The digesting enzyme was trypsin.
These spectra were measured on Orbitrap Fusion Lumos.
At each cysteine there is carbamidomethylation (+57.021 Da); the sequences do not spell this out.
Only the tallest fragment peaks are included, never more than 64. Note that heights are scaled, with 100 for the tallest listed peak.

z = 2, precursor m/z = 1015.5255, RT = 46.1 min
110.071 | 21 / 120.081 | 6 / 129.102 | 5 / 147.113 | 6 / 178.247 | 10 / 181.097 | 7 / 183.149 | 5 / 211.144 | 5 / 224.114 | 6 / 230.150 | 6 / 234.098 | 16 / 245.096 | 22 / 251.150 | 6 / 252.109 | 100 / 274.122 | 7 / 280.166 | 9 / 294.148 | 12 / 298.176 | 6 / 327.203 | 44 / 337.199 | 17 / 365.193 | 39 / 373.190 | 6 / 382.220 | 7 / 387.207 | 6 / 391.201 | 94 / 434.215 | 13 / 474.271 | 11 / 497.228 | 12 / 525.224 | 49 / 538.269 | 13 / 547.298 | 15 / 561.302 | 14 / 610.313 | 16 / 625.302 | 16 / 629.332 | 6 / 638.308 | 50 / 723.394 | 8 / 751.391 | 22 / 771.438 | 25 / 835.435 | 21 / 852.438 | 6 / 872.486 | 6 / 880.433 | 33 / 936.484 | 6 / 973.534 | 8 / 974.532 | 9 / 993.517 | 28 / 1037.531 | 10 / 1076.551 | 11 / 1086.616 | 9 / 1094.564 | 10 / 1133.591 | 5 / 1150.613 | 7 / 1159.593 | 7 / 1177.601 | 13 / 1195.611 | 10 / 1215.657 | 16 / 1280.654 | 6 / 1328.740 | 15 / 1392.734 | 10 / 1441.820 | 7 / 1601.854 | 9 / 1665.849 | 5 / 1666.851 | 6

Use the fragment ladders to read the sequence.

At charge 2+, a precursor m/z of 1015.5255 gives a neutral mass of 2029.036 Da.

y ions: C-terminus first, starting mass water plus a proton (19.018):
y1 147.113: +128.095 = K
y2 294.148: +147.035 = M(+15.99)
y3 391.201: +97.053 = P
y4 538.269: +147.068 = F
y5 625.302: +87.033 = S
y7 835.435: +210.133 = possibly L/I + P (order not shown)
y8 936.484: +101.049 = T
y9 1037.531: +101.047 = T
y10 1150.613: +113.082 = L/I
y12 1392.734: +242.121 = possibly E + L/I, or K + N, or N + Q (order not shown)
y14 1665.849: +273.115 = possibly C(+57.02) + L/I, or S + W (order not shown)
The whole peptide (MH+) lies 364.19 above the last y ion, matching an unread stretch

The b series is read from the N-terminus and starts from a proton (1.007):
b ion 252.109: +251.102 = possibly H + N (order not shown)
b ion 365.193: +113.084 = L/I
b ion 525.224: +160.031 = C(+57.02)
b ion 638.308: +113.084 = L/I
b ion 751.391: +113.083 = L/I
b ion 880.433: +129.042 = E
b ion 993.517: +113.084 = L/I
b ion 1094.564: +101.047 = T
b ion 1195.611: +101.047 = T

Together the steps give [251.102 Da]LCLLELTT[210.133 Da]SFPM[+15.9949]K, with each open stretch written as its mass. Any L could be I.

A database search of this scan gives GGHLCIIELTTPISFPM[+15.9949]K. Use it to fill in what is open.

251.102 Da is GGH, whose residues add up to 251.102.
210.133 Da is PI, whose residues add up to 210.137.
Whole peptide: calculated 2029.038 Da, measured 2029.036.

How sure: confident
Labelled peaks:
mz,ion
110.071,imm(H)
120.081,imm(F)
129.102,y1-H2O+
147.113,y1+
183.149,internal PI-CO
211.144,internal PI
224.114,a3+
230.150,y2-CH4SO+
234.098,b3-H2O+
245.096,internal PM[+15.9949]
251.150,internal HL
252.109,b3+
274.122,internal LC
280.166,internal PIS-H2O
294.148,y2+
298.176,internal PIS
327.203,y3-CH4SO+
337.199,a4+
365.193,b4+
373.190,y3-H2O+
387.207,internal LCI
391.201,y3+
474.271,y4-CH4SO+
497.228,a5+
525.224,b5+
538.269,y4+
561.302,y5-CH4SO+
610.313,a6+
625.302,y5+
638.308,b6+
723.394,a7+
751.391,b7+
771.438,y7-CH4SO+
835.435,y7+
852.438,a8+
872.486,y8-CH4SO+
880.433,b8+
936.484,y8+
973.534,y9-CH4SO+
974.532,y9-CH4SO+ 13C
993.517,b9+
1037.531,y9+
1076.551,b10-H2O+
1086.616,y10-CH4SO+
1094.564,b10+
1133.591,y10-NH3+
1150.613,y10+
1177.601,b11-H2O+
1195.611,b11+
1215.657,y11-CH4SO+
1328.740,y12-CH4SO+
1392.734,y12+
1441.820,y13-CH4SO+
1601.854,y14-CH4SO+
1665.849,y14+
1666.851,y14+ 13C